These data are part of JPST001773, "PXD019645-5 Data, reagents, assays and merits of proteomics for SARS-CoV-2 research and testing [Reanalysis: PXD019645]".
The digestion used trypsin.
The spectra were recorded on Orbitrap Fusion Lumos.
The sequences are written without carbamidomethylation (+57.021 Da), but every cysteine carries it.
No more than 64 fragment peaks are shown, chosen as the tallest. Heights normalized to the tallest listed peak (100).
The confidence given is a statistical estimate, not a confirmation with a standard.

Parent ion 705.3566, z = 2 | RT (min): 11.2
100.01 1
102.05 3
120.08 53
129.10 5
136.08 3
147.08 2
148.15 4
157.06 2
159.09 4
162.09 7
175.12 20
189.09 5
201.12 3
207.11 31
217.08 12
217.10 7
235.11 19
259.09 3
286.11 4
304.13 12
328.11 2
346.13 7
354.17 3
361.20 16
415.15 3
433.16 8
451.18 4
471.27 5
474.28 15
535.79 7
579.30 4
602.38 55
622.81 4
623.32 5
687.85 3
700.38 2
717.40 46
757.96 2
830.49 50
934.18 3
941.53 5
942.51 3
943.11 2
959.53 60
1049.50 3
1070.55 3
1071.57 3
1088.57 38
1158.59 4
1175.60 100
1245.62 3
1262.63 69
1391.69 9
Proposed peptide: FSSEELDKLWR [high, 99%]
Monoisotopic mass: 1408.6987 Da | Error: -0.0 ppm | Bonds covered: 10 of 10 | Precursor neutral mass: 1408.699 Da | Residues whose order the peaks leave open: none
Identified fragments: {"y1": 175.12, "y2": 361.20, "y3": 474.28, "y4": 602.38, "y5": 717.40, "y6": 830.49, "y7": 959.53, "y8": 1088.57, "y9": 1175.60, "y10": 1262.63, "b2": 235.11, "b4": 451.18, "b9": 1049.50, "y5-17": 700.38, "y7-18": 941.53, "y7-18^2": 471.27, "y8-18^2": 535.79, "y9-18^2": 579.30, "y10-17": 1245.62, "y10-18^2": 622.81, "b2-18": 217.10, "b3-18": 304.13, "a2": 207.11, "int SEE-18": 328.11, "int SEE": 346.13, "E immonium": 102.05, "F immonium": 120.08, "W immonium": 159.09, "y10-18^2 isotope": 623.32}